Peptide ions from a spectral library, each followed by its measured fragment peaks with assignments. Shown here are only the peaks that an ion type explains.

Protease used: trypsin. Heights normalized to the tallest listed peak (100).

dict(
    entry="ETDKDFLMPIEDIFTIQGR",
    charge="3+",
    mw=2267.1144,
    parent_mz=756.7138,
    peak_list=[
    (104.053, 9, "imm(M)"),
    (120.081, 11, "imm(F)"),
    (175.119, 5, "y1+"),
    (183.149, 39, "int(PI-CO)"),
    (211.144, 22, "int(PI)"),
    (232.140, 12, "y2+"),
    (340.186, 16, "int(PIE)"),
    (343.171, 4, "y3-NH3+"),
    (358.160, 5, "int(IED)"),
    (360.198, 18, "y3+"),
    (376.186, 8, "int(DFL)"),
    (455.212, 50, "int(PIED)"),
    (473.282, 21, "y4+"),
    (568.296, 4, "int(PIEDI)"),
    (571.234, 9, "b5-H2O+"),
    (574.329, 49, "y5+"),
    (589.246, 5, "b5+"),
    (644.847, 7, "y11++"),
    (718.297, 5, "b6-H2O+"),
    (721.397, 100, "y6+"),
    (736.312, 8, "b6+"),
    (831.388, 10, "b7-H2O+"),
    (834.481, 23, "y7+"),
    (849.401, 17, "b7+"),
    (949.507, 36, "y8+"),
    (962.426, 20, "b8-H2O+"),
    (980.436, 37, "b8+"),
    (1060.540, 6, "y9-H2O+"),
    (1078.550, 47, "y9+"),
    (1191.637, 9, "y10+"),
    (1288.687, 19, "y11+"),
    (1434.638, 8, "b12+")
]
)
P(correct): 0.99

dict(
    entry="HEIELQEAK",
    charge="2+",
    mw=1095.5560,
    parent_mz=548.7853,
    peak_list=[
    (101.071, 17, "imm(Q)"),
    (110.071, 100, "imm(H)"),
    (129.102, 83, "y1-H2O+"),
    (130.086, 36, "y1-NH3+"),
    (147.113, 56, "y1+"),
    (218.149, 25, "y2+"),
    (239.113, 33, "a2+"),
    (249.098, 19, "b2-H2O+"),
    (267.108, 62, "b2+"),
    (362.182, 17, "b3-H2O+"),
    (509.234, 25, "b4+"),
    (622.316, 25, "b5+"),
    (830.460, 23, "y7+"),
    (959.507, 18, "y8+")
]
)
P(correct): 0.99